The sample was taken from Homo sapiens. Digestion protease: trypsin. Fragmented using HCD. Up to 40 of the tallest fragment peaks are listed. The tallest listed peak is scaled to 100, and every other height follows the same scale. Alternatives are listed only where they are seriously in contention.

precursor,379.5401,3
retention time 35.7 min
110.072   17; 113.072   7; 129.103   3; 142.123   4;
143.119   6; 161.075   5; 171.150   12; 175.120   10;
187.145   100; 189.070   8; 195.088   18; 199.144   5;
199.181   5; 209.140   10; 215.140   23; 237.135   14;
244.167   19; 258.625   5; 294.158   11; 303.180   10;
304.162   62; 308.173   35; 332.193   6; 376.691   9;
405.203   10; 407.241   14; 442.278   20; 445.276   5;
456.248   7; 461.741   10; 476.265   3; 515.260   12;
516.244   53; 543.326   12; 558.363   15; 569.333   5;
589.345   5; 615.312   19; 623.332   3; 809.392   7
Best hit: TLIGHVPDQ(deam)R [0.99]
Formula: C49H81N15O16
Explained intensity: 71%
Protein match: Phosphoenolpyruvate carboxykinase [GTP], mitochondrial (PCK2, Q16822)
Protein positions: 235-244
Protein's organism: Homo sapiens
Precursor neutral mass: 1135.598 Da
Residues the ladder does not order: T1-L2, P7-D8
Peak annotations:
110.07,immonium H
175.12,y1
187.15,a2
195.09,int. GH
209.14,int. HV-CO
215.14,b2
237.14,int. HV
258.63,y4++
294.16,int. GHV
304.16,y2
308.17,int. IGH
376.69,y6++
405.20,y7++
407.24,int. IGHV
461.74,y8++
516.24,y4
615.31,y5
809.39,y7